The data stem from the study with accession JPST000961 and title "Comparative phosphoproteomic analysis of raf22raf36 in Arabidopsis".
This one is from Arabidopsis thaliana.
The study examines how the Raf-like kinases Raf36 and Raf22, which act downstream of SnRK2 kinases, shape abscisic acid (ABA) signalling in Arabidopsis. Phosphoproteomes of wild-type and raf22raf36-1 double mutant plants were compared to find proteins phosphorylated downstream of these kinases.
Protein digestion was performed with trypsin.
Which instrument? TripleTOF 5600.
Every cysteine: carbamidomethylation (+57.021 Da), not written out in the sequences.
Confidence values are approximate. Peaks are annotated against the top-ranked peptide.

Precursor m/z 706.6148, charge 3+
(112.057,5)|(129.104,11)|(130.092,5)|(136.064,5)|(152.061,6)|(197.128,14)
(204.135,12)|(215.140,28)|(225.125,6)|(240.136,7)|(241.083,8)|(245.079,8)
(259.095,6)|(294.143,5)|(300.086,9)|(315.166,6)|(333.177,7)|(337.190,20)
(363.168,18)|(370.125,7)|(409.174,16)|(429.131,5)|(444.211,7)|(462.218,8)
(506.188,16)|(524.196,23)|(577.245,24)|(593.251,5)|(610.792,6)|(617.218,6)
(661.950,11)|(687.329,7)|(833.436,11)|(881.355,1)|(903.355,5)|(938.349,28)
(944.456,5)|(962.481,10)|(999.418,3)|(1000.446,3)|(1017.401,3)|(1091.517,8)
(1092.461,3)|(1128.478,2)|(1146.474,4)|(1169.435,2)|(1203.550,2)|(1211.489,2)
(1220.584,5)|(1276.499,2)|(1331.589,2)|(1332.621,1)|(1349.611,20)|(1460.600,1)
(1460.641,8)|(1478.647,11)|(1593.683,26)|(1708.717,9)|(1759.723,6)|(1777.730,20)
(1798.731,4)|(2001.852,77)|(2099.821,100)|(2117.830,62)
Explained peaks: 204.135 (y2), 333.177 (y3), 462.218 (y4), 577.245 (y5), 833.436 (y7), 962.481 (y8), 1091.517 (y9), 1220.584 (y10), 610.792 (y10^2+), 1349.611 (y11), 1478.647 (y12), 1593.683 (y13), 1708.717 (y14), 938.349 (y15^2+), 129.104 (y1-H2O), 315.166 (y3-H2O), 444.211 (y4-H2O), 687.329 (y6-H2O), 944.456 (y8-H2O), 1203.550 (y10-NH3), 1331.589 (y11-H2O), 1460.641 (y12-H2O), 1777.730 (y15-H3PO4), 225.125 (b2-H2O), 215.140 (a2), 2117.830 (precursor)
Plausible peptides:
* EIS[Phospho]DDEEEEEKKDEEGK (very strong)
PTMs: phosphorylation on S3
Monoisotopic mass: 2116.8209 Da
Share of listed intensity explained: 45%
Bonds covered: 13 of 16
Measured neutral mass: 2116.823 Da
Residues whose order the peaks leave open: E1-I2, G16-K17